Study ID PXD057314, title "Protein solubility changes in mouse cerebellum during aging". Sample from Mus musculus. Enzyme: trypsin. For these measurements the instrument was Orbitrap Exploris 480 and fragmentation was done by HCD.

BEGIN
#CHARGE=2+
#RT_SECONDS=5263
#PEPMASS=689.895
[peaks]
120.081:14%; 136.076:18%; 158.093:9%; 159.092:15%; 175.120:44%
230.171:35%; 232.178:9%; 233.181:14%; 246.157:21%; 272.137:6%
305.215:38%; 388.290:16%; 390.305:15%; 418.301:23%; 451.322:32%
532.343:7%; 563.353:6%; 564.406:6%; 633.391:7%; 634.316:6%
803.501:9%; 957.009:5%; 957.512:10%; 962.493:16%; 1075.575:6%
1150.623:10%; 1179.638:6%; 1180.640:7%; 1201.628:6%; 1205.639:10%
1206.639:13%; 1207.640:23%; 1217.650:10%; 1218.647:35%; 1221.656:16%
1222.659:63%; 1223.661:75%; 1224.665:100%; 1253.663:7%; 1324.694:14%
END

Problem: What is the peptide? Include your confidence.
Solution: [TMTpro]-INTLGWTNR
Reliability: 98%

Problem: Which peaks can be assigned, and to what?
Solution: 175.120 y1 | 418.301 b1 | 532.343 b2 | 633.391 b3 | 803.501 b5 | 158.093 y1-NH3 | 272.137 y2-NH3 | 390.305 a1 | 159.092 immonium W | 305.215 cleaved tag

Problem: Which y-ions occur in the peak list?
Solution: y1.

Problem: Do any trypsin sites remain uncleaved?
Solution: No site was missed.

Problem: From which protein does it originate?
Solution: Huntingtin (Htt, P42859), residues 2430 to 2438.

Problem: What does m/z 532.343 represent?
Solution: That's b2 at m/z 532.343, in other words the first 2 residues (IN), charge 1+.